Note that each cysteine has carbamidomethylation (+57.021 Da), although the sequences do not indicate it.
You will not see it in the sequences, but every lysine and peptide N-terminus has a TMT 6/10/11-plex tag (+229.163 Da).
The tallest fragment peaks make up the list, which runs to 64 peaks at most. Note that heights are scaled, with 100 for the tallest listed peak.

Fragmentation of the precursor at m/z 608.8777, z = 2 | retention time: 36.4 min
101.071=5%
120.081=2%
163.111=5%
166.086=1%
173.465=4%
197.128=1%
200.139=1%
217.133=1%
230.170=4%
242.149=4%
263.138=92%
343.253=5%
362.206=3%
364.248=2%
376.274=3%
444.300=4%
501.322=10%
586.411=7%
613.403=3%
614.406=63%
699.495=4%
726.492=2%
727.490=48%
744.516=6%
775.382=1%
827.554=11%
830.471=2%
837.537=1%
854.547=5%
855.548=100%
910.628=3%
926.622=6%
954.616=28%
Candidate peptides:
1) LTGLIQVPF (prob. 0.99)
Modifications: only the fixed ones | Chemical formula: C56[13C]4H98N11[15N]O14 | Theoretical neutral mass: 1215.7430 Da | Precursor mass error: -1.8 ppm | Intensity explained: 91% | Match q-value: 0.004 | From protein: Saccharopine dehydrogenase NADP binding domain-containing protein (CTHT_0026100, G0S6A9) | Protein positions: 232-240 | Neutral mass: 1215.741 Da | Stretches of unproven order: none
Peaks accounted for:
Imm-Q	101.071
Imm-F	120.081
y1	166.086
internal VP	197.128
intact tag	230.170
internal IQ	242.149
y2	263.138
b1	343.253
y3	362.206
b2	444.300
b3	501.322
a4	586.411
b4	614.406
a5	699.495
b5	727.490
a6	827.554
b6-H2O	837.537
b6	855.548
a7	926.622
b7	954.616

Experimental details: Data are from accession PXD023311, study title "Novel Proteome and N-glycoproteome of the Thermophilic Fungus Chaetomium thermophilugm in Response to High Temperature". The sample was obtained from Thermochaetoides thermophila. Sample details: strain: CGMCC 3.17990; material: mycelium; medium: CCM medium; time: 3 days growth; temperature: 30, 50 and 55 °C mixed in one TMT set; fraction: 10. The digesting enzyme was trypsin. Run on Q Exactive Plus, fragmented with HCD.